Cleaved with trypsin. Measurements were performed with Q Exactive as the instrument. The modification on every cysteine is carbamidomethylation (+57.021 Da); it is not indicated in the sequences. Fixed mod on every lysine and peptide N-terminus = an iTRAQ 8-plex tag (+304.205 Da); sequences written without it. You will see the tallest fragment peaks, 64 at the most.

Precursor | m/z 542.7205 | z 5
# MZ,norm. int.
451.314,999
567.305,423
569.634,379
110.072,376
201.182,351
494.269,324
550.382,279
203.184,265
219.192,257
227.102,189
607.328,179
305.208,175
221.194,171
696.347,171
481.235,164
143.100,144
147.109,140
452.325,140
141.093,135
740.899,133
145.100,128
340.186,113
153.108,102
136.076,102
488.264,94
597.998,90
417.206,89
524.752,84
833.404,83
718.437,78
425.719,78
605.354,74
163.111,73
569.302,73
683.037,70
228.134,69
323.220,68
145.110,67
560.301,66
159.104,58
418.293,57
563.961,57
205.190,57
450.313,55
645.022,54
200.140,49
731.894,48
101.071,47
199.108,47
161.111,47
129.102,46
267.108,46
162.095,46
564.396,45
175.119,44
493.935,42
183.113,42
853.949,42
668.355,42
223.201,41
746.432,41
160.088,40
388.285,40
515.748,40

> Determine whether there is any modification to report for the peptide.
No reportable modification.

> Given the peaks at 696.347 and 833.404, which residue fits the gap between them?
The two peaks differ by 137.057; this matches histidine (H), residue mass 137.059.

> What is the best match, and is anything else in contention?
FDEHQSKPEILNLVK
Est. probability: 99%

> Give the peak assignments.
imm(Q) = 101.071, imm(H) = 110.072, internal PE-28 = 199.108, internal LN-28 = 200.140, internal PE = 227.102, internal LN = 228.134, internal EH = 267.108, cleaved tag = 305.208, internal PEI = 340.186, b4^2 = 417.206, y1 = 451.314, b5^2 = 481.235, b7^3 = 494.269, b6-18^2 = 515.748, b6^2 = 524.752, y2 = 550.382, b2 = 567.305, b9^3 = 569.634, b10^3 = 607.328, b11^3 = 645.022, a3 = 668.355, b12^3 = 683.037, b3 = 696.347, b7-18^2 = 731.894, b7^2 = 740.899, internal SKPE = 746.432, b4 = 833.404, b9^2 = 853.949

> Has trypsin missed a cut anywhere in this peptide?
Missed cleavages: none.